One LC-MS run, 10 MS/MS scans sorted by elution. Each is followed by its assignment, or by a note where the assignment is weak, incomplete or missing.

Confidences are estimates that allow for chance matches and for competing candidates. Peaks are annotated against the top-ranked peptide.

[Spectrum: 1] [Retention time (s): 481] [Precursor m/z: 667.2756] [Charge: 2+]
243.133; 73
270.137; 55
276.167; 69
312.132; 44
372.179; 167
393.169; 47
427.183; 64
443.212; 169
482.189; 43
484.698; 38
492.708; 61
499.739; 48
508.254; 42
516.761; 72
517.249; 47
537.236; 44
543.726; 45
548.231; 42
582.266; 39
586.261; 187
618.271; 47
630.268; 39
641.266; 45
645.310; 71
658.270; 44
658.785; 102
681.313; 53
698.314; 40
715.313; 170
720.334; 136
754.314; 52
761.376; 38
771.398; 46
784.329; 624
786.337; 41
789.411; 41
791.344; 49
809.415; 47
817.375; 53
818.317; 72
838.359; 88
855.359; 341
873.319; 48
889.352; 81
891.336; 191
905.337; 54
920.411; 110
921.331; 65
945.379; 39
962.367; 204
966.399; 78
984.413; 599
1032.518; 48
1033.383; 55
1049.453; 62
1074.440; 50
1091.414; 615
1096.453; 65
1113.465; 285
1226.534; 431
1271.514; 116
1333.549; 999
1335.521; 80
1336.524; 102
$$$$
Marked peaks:
276.167  y2 +TR
891.336  y6
962.367  y7 +A
1091.414  y8 +E
243.133  b2 +IE
372.179  b3 +E
443.212  b4 +A
873.319  y6-18
658.270  precursor-18^2
1333.549  precursor
Possible peptides:
- IEEAC[+57.0215]EM[+31.9898]YTR | 0.40

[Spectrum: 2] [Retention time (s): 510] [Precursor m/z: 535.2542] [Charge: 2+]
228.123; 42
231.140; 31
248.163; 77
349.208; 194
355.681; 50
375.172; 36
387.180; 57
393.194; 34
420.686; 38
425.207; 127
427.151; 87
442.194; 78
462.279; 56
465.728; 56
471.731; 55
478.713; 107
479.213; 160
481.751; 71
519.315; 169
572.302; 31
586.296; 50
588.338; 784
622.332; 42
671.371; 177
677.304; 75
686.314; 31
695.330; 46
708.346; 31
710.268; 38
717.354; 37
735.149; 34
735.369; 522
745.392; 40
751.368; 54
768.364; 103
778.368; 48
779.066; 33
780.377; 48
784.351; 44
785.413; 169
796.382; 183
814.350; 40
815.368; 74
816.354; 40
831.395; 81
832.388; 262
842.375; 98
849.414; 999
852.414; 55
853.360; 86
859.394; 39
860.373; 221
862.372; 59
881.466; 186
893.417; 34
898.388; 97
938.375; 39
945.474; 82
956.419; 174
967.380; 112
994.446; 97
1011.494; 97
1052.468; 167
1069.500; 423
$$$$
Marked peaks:
248.163  y2 +TK
349.208  y3 +T
519.315  y5 +GL
842.375  y7 +M[+31.9898]C[+57.0215]
956.419  y8 +N
478.713  y8^2
1069.500  precursor
Possible peptides:
- INM[+31.9898]C[+57.0215]GLTTK | 0.40

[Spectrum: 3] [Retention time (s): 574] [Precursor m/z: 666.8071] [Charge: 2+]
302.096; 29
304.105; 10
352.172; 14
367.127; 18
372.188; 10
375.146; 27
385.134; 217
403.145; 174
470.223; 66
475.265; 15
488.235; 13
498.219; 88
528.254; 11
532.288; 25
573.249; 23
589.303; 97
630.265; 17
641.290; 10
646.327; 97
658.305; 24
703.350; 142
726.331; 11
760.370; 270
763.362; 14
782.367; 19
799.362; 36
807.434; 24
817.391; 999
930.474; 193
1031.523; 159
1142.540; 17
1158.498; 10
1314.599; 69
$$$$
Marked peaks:
475.265  y5
532.288  y6 +G
589.303  y7 +G
646.327  y8 +G
703.350  y9 +G
352.172  y9^2
760.370  y10 +G
817.391  y11 +G
930.474  y12 +L
1031.523  y13 +T
302.096  b3 +[+27.9949]-GSE
403.145  b4 +T
573.249  b6 +LG
630.265  b7 +G
1158.498  b15
1142.540  y14-18
385.134  b4-18
498.219  b5-18
658.305  precursor-17^2
Possible peptides:
- [+27.9949]-GSETLGGGGGGAAGTR | 0.85
Share of listed intensity explained: 89%
Cleavages seen: 10 of 15
Organism: Mus musculus

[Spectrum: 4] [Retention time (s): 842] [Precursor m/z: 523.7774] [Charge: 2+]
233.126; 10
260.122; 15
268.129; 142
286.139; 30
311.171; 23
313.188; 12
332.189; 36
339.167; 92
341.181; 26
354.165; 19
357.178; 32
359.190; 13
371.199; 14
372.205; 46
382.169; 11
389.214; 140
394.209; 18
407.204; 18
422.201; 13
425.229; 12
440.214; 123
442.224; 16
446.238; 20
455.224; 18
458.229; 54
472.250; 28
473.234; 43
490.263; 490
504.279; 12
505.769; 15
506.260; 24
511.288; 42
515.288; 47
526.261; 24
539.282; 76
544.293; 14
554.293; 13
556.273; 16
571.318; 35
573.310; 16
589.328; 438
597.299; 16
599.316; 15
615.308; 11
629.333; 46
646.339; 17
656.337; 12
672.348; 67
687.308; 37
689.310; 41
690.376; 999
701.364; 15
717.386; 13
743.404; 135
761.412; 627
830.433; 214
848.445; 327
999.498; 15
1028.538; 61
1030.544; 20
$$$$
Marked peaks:
332.189  y3 +GQK
389.214  y4 +G
490.263  y5 +T
589.328  y6 +V
690.376  y7 +T
761.412  y8 +A
848.445  y9 +S
286.139  b3 +[+27.9949]-GLS
357.178  b4 +A
458.229  b5 +T
472.250  y5-18
473.234  y5-17
571.318  y6-18
743.404  y8-18
372.205  y8-18^2
830.433  y9-18
268.129  b3-18
339.167  b4-18
440.214  b5-18
539.282  b6-18
260.122  SAT internal
359.190  SATV internal
Possible peptides:
- [+27.9949]-GLSATVTGGQK | 0.90
Share of listed intensity explained: 83%
Cleavages seen: 7 of 10
Organism: Mus musculus

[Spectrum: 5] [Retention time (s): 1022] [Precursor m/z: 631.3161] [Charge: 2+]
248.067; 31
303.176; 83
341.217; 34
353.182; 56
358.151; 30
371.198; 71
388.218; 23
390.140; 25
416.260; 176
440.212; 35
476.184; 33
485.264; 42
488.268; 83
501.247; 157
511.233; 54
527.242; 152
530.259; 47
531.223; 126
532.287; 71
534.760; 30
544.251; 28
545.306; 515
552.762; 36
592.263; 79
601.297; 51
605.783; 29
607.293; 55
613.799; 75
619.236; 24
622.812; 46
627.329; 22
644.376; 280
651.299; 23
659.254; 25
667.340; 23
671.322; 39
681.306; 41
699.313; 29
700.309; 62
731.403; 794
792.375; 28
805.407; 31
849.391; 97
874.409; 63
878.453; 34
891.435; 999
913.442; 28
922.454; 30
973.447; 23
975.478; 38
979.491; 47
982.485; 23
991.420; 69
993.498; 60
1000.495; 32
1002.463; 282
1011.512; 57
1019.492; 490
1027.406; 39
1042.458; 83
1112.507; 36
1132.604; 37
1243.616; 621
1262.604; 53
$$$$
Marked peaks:
303.176  y2 +QR
416.260  y3 +I
545.306  y4 +E
644.376  y5 +V
731.403  y6 +S
891.435  y7 +C[+57.0215]
1019.492  y8 +Q
371.198  b3 +[+27.9949]-ITQ
531.223  b4 +C[+57.0215]
874.409  y7-17
1002.463  y8-17
501.247  y8-18^2
353.182  b3-18
699.313  b6-18
700.309  b6-17
622.812  precursor-17^2
476.184  C[+57.0215]SVE internal
Possible peptides:
- [+27.9949]-ITQC[+57.0215]SVEIQR | 0.85
Share of listed intensity explained: 61%
Cleavages seen: 7 of 9
Organism: Mus musculus

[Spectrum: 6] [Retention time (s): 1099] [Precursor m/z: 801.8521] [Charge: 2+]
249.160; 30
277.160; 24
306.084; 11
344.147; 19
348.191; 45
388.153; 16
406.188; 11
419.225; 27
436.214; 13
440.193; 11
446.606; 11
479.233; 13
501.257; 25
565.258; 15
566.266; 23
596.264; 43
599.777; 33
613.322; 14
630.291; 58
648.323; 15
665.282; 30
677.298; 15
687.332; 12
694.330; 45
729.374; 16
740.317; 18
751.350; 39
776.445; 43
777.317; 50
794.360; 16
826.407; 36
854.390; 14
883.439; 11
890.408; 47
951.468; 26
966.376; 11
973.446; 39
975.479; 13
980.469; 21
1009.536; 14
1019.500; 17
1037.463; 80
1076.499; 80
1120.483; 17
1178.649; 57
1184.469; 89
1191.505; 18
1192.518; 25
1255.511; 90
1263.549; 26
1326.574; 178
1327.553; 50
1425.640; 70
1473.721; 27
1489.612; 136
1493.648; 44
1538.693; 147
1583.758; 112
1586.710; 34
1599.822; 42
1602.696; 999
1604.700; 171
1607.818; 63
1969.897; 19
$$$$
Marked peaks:
630.291  y4
777.317  y5 +M[+15.9949]
890.408  y6 +I
1184.469  y8 +MM[+31.9898]
1255.511  y9 +A
1326.574  y10 +A
1489.612  y11 +Y
277.160  b2 +IY
348.191  b3 +A
419.225  b4 +A
826.407  y6-64
1120.483  y8-64
249.160  a2
1602.696  precursor
Possible peptides:
- IYAAMM[+31.9898]IM[+15.9949]EYYR | 0.55
- IYAAM[+31.9898]MIM[+15.9949]EYYR | 0.30
The peaks do not settle the modification site.
Organism: Mus musculus

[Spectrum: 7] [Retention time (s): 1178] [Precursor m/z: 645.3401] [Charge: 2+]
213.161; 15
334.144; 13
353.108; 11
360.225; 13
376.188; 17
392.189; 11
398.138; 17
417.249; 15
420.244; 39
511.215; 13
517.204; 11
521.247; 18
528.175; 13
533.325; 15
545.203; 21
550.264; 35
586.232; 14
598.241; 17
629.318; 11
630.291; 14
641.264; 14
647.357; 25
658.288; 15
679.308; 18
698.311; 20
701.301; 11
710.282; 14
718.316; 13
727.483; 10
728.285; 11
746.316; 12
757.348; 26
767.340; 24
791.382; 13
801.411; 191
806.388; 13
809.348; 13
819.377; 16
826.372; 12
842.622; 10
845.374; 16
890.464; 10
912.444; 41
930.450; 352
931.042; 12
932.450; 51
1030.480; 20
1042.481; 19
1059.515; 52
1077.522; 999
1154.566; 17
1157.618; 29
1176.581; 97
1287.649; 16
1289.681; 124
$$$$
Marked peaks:
420.244  y4
533.325  y5 +I
801.411  y8 +D[-18.0106]GN
930.450  y9 +E
1077.522  y10 +F
1176.581  y11 +V
213.161  b2 +IV
360.225  b3 +F
757.348  b7
912.444  y9-18
1059.515  y10-18
376.188  VFE internal
Possible peptides:
- IVFED[-18.0106]GNISVSK | 0.85
Share of listed intensity explained: 70%
Cleavages seen: 6 of 11
Organism: Mus musculus

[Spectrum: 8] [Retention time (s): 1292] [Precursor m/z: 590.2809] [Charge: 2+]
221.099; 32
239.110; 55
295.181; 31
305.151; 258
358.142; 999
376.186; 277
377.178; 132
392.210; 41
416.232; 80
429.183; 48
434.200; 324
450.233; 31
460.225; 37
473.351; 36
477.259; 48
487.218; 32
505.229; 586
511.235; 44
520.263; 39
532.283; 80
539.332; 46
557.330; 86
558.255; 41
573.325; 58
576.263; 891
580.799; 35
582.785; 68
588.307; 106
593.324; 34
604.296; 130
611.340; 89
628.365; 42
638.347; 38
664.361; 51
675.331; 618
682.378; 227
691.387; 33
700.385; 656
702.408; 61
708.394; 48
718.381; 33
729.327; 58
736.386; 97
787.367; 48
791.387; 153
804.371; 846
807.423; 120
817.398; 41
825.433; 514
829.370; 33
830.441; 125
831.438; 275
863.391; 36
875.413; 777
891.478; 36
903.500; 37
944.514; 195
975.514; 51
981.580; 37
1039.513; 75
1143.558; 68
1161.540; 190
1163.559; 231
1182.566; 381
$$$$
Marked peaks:
576.263  y6
804.371  y8 +EV
875.413  y9 +A
305.151  b2 +[+27.9949]-YL
376.186  b3 +A
505.229  b4 +E
604.296  b5 +V
675.331  b6 +A
558.255  y6-18
487.218  b4-18
Possible peptides:
- [+27.9949]-YLAEVAAGDDK | 0.80

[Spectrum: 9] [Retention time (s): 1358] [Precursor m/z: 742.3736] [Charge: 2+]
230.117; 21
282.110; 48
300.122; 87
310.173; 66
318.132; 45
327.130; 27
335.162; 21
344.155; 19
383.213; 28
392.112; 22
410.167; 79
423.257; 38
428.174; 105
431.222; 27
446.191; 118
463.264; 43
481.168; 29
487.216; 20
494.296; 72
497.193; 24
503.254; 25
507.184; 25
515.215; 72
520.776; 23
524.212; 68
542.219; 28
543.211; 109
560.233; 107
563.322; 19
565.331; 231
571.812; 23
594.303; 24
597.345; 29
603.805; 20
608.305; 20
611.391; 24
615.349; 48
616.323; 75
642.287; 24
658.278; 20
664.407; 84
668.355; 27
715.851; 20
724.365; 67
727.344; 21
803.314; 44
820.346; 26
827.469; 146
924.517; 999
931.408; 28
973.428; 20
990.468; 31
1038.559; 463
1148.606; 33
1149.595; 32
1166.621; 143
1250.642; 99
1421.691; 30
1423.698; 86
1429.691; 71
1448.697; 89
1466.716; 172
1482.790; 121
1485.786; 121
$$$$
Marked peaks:
310.173  y2 +YK
423.257  y3 +L
494.296  y4 +A
565.331  y5 +A
664.407  y6 +V
827.469  y7 +Y
924.517  y8 +P
1038.559  y9 +N
1166.621  y10 +Q
318.132  b3 +[+27.9949]-STT
446.191  b4 +Q
560.233  b5 +N
820.346  b7 +PY
990.468  b9 +VA
1149.595  y10-17
1250.642  y11-17
300.122  b3-18
428.174  b4-18
542.219  b5-18
543.211  b5-17
803.314  b7-17
973.428  b9-17
344.155  TQN internal
615.349  PYVAAL internal
Possible peptides:
- [+27.9949]-STTQNPYVAALYK | 0.70
- ST[+27.9949]TQNPYVAALYK | 0.10
- S[+27.9949]TTQNPYVAALYK | 0.10
The peaks do not settle the modification site.
Organism: Mus musculus

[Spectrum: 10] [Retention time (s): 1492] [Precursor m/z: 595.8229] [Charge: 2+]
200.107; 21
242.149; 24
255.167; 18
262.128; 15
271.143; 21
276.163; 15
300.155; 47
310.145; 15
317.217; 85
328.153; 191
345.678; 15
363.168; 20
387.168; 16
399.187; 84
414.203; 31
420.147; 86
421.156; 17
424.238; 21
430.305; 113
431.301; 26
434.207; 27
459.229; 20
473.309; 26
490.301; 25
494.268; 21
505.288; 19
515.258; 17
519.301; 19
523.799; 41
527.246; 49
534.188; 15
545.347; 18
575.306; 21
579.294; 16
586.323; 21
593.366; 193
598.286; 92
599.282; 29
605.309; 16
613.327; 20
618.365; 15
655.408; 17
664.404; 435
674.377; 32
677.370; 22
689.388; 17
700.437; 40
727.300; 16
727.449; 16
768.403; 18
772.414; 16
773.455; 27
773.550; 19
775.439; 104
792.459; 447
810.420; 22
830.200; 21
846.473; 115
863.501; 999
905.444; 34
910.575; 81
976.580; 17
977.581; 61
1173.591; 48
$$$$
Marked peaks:
317.217  y3 +GLK
430.305  y4 +I
593.366  y5 +Y
664.404  y6 +A
792.459  y7 +Q
863.501  y8 +A
976.580  y9 +I
328.153  b3 +[+27.9949]-GEI
399.187  b4 +A
527.246  b5 +Q
598.286  b6 +A
775.439  y7-17
846.473  y8-17
310.145  b3-18
300.155  a3
363.168  QAY internal
434.207  AQAY internal
Possible peptides:
- [+27.9949]-GEIAQAYIGLK | 0.85
Share of listed intensity explained: 72%
Cleavages seen: 7 of 10
Organism: Mus musculus

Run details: Sample source (organism): Mus musculus. Brain tissue sonicated in urea/SDS lysis buffer, lipid and nucleic acid removal, pre-clearing, enrichment of azide-labelled proteins on DBCO agarose beads, digestion, desalting; nanoElute C18 25 cm, 32 min gradient, timsTOF Pro DDA-PASEF. The sample: extract: BONCAT-labelled protein enrichment (DBCO beads). Digestion was done with trypsin. MS/MS acquired on timsTOF Pro.